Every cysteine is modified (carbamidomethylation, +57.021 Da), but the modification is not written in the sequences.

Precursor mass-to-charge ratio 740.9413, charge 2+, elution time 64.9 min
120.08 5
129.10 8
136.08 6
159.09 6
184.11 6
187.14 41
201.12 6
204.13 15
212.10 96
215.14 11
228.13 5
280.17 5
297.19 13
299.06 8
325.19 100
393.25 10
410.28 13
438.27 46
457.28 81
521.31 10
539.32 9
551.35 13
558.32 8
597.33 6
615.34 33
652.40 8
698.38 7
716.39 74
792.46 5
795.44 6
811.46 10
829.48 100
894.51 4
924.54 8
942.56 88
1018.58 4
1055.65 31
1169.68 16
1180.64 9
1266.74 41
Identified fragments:
- y(2), 204.13
- y(5), 457.28
- y(6), 558.32
- y(7), 615.34
- y(8), 716.39
- y(9), 829.48
- y(10), 942.56
- y(11), 1055.65
- y(12), 1169.68
- y(13), 1266.74
- b(2), 215.14
- b(5), 539.32
- b(6), 652.40
- y(1)-H2O, 129.10
- y(7)-H2O, 597.33
- y(8)-H2O, 698.38
- y(9)-H2O, 811.46
- y(10)-H2O, 924.54
- b(5)-H2O, 521.31
- a(2), 187.14
- int PN-CO, 184.11
- int PN, 212.10
- int NI, 228.13
- int LPN, 325.19
- int LPNI, 438.27
- int PNIII, 551.35
Proposed peptide: TLPNIIITGTPGVGK
Reliability: near certain, 99%
Calculated monoisotopic mass: 1479.8661 Da
Protein: Adenylate kinase isoenzyme 6 homolog (SMACR_04509, A0A8S9A1V3)
Residues: 4-18
Species: Sordaria macrospora
Observed mass: 1479.868 Da
Order not fixed by the main ion series: T1-L2, P11-V13, G14-K15

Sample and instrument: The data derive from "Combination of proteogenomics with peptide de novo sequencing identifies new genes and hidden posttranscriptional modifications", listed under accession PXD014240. The sample was sourced from Sordaria macrospora. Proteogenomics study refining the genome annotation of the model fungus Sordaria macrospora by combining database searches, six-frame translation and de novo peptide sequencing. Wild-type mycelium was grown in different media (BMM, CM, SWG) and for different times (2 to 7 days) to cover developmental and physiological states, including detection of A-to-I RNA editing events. Recorded for this sample: strain: R19027 (wild type); genotype: wild type; genome: PRJNA391581; material: mycelium; time: 7 days; medium: BMM liquid medium; method: trypsin digestion, pH 8. Digestion enzyme: trypsin.